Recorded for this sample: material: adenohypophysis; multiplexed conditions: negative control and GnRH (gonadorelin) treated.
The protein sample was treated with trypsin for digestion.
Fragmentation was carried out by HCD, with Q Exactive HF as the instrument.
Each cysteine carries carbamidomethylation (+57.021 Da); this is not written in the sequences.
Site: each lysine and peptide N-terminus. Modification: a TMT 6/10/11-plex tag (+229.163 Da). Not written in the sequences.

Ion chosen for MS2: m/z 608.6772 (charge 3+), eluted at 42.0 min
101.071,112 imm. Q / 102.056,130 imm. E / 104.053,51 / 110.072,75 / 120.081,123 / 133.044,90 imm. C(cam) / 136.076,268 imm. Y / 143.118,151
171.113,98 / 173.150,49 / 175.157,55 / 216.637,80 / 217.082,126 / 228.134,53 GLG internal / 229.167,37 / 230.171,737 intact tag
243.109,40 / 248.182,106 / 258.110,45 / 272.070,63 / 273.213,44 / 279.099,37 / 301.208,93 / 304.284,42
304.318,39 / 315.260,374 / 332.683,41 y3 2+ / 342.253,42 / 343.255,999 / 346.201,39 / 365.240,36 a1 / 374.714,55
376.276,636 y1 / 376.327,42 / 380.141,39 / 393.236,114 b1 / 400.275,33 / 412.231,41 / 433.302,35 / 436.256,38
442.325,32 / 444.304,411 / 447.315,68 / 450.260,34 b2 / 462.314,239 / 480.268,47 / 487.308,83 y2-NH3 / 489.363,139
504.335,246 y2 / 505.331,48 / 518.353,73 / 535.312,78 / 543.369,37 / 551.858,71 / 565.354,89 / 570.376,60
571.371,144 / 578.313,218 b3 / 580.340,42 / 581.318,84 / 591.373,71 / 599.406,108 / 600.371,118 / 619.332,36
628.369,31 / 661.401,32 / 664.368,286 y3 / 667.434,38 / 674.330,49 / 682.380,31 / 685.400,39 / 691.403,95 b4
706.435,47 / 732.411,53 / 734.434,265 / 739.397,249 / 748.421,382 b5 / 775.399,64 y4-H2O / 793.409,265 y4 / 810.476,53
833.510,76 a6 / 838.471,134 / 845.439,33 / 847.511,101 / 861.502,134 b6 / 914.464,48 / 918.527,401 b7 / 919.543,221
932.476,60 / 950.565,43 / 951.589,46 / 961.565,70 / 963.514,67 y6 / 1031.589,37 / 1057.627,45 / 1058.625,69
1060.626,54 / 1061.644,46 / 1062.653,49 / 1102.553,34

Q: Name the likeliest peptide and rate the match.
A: YGQLGLGIECQK
Posterior probability: 0.99
Alternative assignments: none

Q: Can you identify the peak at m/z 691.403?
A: The annotation at m/z 691.403 is b4, which stands for the first 4 residues (YGQL), charge 1+.

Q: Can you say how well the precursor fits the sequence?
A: From the calculated m/z, 608.6745, an error of +4.4 ppm follows.

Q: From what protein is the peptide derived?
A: Probable E3 ubiquitin-protein ligase HERC4 (Herc4, Q5PQN1), residues 166 to 177 (not unique: other genes encoding it, 1).

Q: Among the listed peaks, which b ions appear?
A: b1, b2, b3, b4, b5, b6 and b7.